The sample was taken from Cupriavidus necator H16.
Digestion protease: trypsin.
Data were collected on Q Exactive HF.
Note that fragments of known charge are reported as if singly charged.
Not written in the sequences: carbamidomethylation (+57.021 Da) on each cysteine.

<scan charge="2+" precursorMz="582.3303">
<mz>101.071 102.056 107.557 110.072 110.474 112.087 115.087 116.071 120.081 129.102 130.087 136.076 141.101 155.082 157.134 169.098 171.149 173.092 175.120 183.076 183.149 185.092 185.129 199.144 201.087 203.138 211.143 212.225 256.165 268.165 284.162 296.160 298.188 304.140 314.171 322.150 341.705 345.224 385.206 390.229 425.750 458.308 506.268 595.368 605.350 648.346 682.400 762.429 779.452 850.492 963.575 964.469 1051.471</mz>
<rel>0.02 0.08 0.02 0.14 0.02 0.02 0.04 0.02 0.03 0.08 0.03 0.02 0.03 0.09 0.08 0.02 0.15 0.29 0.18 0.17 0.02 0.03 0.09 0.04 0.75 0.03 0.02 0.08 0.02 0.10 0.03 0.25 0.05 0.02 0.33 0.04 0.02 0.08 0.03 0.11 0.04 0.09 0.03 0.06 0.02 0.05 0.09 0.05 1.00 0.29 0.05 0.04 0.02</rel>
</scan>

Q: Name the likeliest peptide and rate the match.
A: {"EALAPSHLAVR": 0.99}

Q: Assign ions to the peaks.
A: 779.45 y7, 201.09 b2, 314.17 b3, 173.09 a2, 850.49 y8, 296.16 b3-H2O, 175.12 y1, 183.08 b2-H2O, 110.07 imm(H), 390.23 y7^2+, 458.31 y4, 185.13 AL internal, 682.40 y6, 157.13 AL-CO internal, 102.06 a1, 345.22 y3, 595.37 y5, 298.19 y5^2+, 963.58 y9, 762.43 y7-NH3, 322.15 PSH internal, 425.75 y8^2+, 141.10 AP-CO internal, 185.09 PS internal, 385.21 b4, 341.71 y6^2+, 256.17 ALA internal, 169.10 AP internal, 304.14 PSH-H2O internal, 112.09 imm(R-NH3)

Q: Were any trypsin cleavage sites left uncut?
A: Count: 0.

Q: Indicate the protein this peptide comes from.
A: BolA family transcriptional regulator (H16_A1515, Q0KBH4), residues 14 to 24.